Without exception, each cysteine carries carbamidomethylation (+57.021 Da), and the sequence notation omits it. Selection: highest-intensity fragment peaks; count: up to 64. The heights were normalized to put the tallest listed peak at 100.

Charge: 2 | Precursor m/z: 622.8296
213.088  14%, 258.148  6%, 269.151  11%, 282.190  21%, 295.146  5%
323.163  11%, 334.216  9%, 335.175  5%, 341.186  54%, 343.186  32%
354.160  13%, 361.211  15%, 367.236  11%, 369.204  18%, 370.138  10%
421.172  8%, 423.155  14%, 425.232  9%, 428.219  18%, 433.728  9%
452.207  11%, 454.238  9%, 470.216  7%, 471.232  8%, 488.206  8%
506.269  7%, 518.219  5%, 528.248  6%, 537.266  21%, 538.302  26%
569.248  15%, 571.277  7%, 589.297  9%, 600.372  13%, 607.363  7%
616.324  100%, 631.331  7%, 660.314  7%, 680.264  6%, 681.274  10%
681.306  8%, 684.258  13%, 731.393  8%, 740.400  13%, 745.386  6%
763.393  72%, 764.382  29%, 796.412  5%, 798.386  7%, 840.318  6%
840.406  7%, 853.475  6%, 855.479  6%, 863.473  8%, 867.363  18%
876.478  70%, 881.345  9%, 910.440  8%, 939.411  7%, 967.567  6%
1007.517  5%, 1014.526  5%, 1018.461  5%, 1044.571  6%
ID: (pyro)-QTGVIFPADSVK
Chance of being right: 90%
Alternative assignments: -
Mods: cyclisation to pyroglutamate on the N-terminus | Elemental formula: C57H89N13O18 | Calculated monoisotopic mass: 1243.6449 Da | Mass error: -0.2 ppm | Share of listed intensity explained: 29% | Bond coverage: 4 of 11 | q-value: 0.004 | Source protein: Uncharacterized oxidoreductase YgjR (ygjR, P42599) | Position in protein: 316-327 | Measured neutral mass: 1243.645 Da | Order taken from the database: Q1-T2, G3-V4, P7-K12
Peak labels: 616.324 is y6, 763.393 is y7, 876.478 is y8, 213.088 is b2, 745.386 is y7-H2O

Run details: Source organism: Escherichia coli. The sample: run type: fraction series; extract: tryptic digest, SCX StageTip fractionation; fraction: SCX fraction 2. Protease for the digest: trypsin. Source instrument: timsTOF Pro.